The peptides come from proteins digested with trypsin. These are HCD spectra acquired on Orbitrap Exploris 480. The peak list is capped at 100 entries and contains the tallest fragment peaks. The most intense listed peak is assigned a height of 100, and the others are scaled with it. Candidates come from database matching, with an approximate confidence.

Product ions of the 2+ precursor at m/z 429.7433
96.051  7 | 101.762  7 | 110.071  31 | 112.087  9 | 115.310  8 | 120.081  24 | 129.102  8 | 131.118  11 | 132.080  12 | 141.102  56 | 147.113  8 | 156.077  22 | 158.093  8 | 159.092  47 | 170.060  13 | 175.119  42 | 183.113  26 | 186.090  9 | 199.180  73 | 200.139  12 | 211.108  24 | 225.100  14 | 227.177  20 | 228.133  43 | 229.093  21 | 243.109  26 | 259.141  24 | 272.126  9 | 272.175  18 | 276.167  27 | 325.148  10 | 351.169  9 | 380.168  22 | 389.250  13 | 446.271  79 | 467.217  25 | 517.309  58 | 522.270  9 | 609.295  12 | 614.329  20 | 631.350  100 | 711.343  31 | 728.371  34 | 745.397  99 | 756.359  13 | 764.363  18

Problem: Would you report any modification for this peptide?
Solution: No, none.

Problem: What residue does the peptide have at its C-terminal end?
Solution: It is arginine (R).

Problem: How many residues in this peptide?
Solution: Its length is 8 residues.

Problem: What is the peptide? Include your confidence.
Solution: INNAGITR (0.99)

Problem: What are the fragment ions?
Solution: immonium R-NH3 at 112.087, y1-NH3 at 158.093, y1 at 175.119, a2 at 200.139, b2-NH3 at 211.108, b2 at 228.133, internal-NN at 229.093, internal-NAG at 243.109, y2-NH3 at 259.141, y2 at 276.167, b3-NH3 at 325.148, y3 at 389.250, y4 at 446.271, y5 at 517.309, y6-NH3 at 614.329, y6 at 631.350, y7-NH3 at 728.371, y7 at 745.397

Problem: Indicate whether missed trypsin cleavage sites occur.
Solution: No missed cleavages.

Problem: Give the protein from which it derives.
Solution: Acetoacetyl-CoA reductase (phaB3, Q1LCZ4), residues 87 to 94; the same sequence is also encoded elsewhere (other genes: 1).

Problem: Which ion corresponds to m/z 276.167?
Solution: m/z 276.167 is due to y2, that is, the last 2 residues (TR), charge 1+.

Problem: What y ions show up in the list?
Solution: y1, y2, y3, y4, y5, y6 and y7.